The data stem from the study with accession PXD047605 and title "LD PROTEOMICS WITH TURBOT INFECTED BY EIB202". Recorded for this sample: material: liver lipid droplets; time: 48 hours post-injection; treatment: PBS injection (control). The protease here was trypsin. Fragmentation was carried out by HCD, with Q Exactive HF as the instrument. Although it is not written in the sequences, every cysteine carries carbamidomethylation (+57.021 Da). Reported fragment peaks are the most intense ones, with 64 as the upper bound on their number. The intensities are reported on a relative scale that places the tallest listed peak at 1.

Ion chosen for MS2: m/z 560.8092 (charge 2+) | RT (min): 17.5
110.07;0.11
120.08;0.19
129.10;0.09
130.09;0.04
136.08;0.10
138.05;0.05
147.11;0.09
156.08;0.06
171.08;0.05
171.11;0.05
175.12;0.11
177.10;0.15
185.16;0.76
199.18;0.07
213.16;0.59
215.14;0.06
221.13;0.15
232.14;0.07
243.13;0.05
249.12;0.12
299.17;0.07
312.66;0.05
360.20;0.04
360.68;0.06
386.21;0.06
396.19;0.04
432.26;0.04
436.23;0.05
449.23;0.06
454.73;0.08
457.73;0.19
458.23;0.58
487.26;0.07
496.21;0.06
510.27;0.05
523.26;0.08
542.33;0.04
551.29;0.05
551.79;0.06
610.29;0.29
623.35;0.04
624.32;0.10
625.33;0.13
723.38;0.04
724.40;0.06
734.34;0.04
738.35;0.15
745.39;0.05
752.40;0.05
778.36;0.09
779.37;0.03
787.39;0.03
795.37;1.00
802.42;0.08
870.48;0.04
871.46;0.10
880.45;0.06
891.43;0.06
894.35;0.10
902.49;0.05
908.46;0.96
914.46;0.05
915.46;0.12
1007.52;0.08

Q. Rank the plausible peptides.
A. LVIGQSYQGR, probability 99%

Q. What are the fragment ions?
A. 795.37 (y_7), 908.46 (y_8), 185.16 (a_2), 213.16 (b_2), 610.29 (y_5), 738.35 (y_6), 175.12 (y_1), 136.08 (imm. Y), 871.46 (b_8-H2O), 523.26 (y_4), 454.73 (y_8++), 1007.52 (y_9), 232.14 (y_2), 299.17 (IGQ internal), 360.68 (y_6-H2O++), 891.43 (y_8-NH3), 386.21 (IGQS internal), 171.11 (IG internal), 360.20 (y_3)

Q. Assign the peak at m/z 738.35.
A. The ion at m/z 738.35 is y_6, corresponding to the last 6 residues (QSYQGR), charge 1+.

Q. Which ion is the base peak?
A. The m/z 795.37 peak is y_7, meaning the last 7 residues (GQSYQGR), charge 1+.